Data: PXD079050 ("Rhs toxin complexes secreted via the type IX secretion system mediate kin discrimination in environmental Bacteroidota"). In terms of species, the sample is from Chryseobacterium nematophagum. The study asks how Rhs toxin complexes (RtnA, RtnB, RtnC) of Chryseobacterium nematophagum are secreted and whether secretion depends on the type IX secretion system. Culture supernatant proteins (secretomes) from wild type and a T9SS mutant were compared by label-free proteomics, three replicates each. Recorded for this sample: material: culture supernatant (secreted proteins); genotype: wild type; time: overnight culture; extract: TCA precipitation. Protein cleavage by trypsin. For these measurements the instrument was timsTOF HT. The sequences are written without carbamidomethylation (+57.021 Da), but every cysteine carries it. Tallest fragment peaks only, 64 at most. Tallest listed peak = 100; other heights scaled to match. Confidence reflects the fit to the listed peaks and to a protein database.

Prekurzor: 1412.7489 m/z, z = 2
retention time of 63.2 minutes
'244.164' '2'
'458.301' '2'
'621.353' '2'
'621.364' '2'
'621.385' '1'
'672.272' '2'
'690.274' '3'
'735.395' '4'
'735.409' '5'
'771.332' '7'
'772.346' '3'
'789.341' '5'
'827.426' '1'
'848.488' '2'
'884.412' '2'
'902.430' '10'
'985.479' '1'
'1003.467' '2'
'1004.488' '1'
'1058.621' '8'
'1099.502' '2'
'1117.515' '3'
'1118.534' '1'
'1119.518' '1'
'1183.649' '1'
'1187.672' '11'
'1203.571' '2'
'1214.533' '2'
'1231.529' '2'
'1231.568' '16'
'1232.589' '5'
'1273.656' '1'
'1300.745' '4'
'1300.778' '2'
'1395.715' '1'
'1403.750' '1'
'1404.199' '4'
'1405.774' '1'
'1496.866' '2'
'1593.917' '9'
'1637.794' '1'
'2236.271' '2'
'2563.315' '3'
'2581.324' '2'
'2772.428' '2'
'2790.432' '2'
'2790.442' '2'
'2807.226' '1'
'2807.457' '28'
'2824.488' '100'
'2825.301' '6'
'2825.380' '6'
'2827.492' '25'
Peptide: DCLAETVITNNPPVIEPLINYTIPK
Probability correct: 0.99
Modifications: only the fixed ones | Elemental formula: C127H206N30O40S | Theoretical neutral mass: 2823.4728 Da | Matched intensity: 66% | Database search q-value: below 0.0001 | Neutral mass: 2823.483 Da | Order taken from the database: D1-E5, P13-V14, P17-L18, T22-I23, P24-K25
Labelled peaks:
244.16,y(2)
458.30,y(4)
621.36,y(5)
735.41,y(6)
848.49,y(7)
1058.62,y(9)
1187.67,y(10)
1300.75,y(11)
1496.87,y(13)
1593.92,y(14)
2236.27,y(20)
690.27,b(6)
789.34,b(7)
902.43,b(8)
1003.47,b(9)
1117.52,b(10)
1231.57,b(11)
1637.79,b(15)
2581.32,b(23)
672.27,b(6)-H2O
771.33,b(7)-H2O
884.41,b(8)-H2O
985.48,b(9)-H2O
1099.50,b(10)-H2O
1214.53,b(11)-NH3
2563.32,b(23)-H2O
1203.57,a(11)
1403.75,prec-H2O++
2824.49,prec